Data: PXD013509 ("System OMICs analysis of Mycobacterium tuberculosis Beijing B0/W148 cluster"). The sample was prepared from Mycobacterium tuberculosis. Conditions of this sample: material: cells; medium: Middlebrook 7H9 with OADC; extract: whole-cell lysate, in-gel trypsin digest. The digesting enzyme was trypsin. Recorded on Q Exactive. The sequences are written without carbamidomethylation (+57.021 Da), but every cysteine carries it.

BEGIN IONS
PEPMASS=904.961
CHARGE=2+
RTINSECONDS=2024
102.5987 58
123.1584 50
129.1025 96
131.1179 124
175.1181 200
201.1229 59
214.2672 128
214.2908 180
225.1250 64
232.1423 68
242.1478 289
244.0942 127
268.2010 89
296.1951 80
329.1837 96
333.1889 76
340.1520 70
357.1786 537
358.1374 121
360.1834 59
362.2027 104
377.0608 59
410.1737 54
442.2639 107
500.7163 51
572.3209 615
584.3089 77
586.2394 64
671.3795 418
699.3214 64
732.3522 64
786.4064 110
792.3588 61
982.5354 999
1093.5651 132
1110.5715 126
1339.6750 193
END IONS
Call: LQDINDQPVDVPAATGR [very strong, 99%]
Intensity explained: 75%; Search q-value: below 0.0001; Observed mass: 1807.907 Da; Stretches of unproven order: L1-Q2, P8-V9, P12-A14
Annotated peaks: 982.5354 [y10+]; 572.3209 [y6+]; 357.1786 [b3+]; 671.3795 [y7+]; 242.1478 [b2+]; 175.1181 [y1+]; 1339.6750 [y13+]; 1093.5651 [y11-NH3+]; 244.0942 [internal QD]; 1110.5715 [y11+]; 358.1374 [internal NDQ]; 786.4064 [y8+]; 329.1837 [a3+]; 584.3089 [b5+]; 333.1889 [y3+]; 340.1520 [b3-NH3+]; 232.1423 [y2+]; 225.1250 [b2-NH3+]; 699.3214 [b6+]